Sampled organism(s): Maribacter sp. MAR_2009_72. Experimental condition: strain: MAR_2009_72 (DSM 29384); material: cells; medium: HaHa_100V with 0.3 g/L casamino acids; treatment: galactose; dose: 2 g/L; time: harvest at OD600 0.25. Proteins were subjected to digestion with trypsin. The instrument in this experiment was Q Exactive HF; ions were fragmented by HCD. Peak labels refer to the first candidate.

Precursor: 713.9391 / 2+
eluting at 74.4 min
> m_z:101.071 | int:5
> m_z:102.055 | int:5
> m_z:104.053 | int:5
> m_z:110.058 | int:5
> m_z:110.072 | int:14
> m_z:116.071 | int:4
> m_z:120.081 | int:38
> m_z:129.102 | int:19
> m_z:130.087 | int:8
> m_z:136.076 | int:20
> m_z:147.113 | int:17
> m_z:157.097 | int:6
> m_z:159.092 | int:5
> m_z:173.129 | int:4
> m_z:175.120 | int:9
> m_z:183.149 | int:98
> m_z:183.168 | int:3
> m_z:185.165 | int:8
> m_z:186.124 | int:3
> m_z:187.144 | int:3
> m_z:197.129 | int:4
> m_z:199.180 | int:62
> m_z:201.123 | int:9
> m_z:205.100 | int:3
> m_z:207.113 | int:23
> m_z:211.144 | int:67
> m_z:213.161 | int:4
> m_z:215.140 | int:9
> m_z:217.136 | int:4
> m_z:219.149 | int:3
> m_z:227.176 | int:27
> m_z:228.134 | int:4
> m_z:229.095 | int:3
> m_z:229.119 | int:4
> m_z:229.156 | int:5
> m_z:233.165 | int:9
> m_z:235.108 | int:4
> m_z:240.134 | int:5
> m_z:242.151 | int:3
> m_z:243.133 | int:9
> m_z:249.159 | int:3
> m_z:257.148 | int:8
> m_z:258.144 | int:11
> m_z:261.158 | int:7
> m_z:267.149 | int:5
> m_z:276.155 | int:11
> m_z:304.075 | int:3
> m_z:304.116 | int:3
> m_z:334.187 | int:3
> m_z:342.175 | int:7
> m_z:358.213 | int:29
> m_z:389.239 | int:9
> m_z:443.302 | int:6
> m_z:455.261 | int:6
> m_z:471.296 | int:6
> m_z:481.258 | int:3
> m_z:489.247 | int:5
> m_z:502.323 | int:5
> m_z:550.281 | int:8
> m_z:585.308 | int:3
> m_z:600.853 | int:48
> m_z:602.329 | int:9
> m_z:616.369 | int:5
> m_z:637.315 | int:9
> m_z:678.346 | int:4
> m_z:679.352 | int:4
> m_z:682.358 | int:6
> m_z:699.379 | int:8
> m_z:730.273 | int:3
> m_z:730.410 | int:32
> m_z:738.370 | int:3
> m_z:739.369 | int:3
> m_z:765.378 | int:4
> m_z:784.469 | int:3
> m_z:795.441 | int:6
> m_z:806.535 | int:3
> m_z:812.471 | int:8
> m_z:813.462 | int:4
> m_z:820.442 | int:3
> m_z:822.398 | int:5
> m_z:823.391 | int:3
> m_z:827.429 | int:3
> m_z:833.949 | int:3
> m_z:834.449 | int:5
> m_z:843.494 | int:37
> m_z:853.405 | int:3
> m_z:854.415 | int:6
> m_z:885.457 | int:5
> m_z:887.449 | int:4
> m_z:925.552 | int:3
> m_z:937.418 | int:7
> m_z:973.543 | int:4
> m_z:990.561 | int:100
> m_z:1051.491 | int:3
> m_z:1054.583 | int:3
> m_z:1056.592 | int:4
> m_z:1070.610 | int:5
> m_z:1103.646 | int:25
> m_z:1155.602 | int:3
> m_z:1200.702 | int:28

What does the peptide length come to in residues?
12 residues.

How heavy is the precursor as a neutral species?
Computed: 1425.864 Da. Method: (m/z − 1.00728) × 2.

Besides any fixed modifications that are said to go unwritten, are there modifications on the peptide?
No, nothing to report.

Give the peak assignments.
immonium E = 102.06, immonium F = 120.08, y1-H2O = 129.10, y1-NH3 = 130.09, y1 = 147.11, int IP-CO = 183.15, a2 = 199.18, int IP = 211.14, int IE-CO = 215.14, b2 = 227.18, int IN = 228.13, int NN = 229.10, int LF-CO = 233.17, int IE = 243.13, y2-H2O = 258.14, int LF = 261.16, y2 = 276.16, int INN = 342.18, int PLF = 358.21, y3 = 389.24, int INNI = 455.26, int IPLF = 471.30, int FINN = 489.25, y4 = 502.32, y10++ = 600.85, y5 = 616.37, int PLFINN = 699.38, y6 = 730.41, y7 = 843.49, b8 = 925.55, y8-NH3 = 973.54, y8 = 990.56, y9 = 1103.65, y10 = 1200.70

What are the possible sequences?
LIPLFINNIIEK
Certainty: 0.99
Other contenders: none close

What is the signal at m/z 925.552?
That peak, m/z 925.552, is b8: the first 8 residues (LIPLFINN), charge 1+.

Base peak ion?
The ion observed at m/z 990.561 is y8. It represents the last 8 residues (FINNIIEK), charge 1+.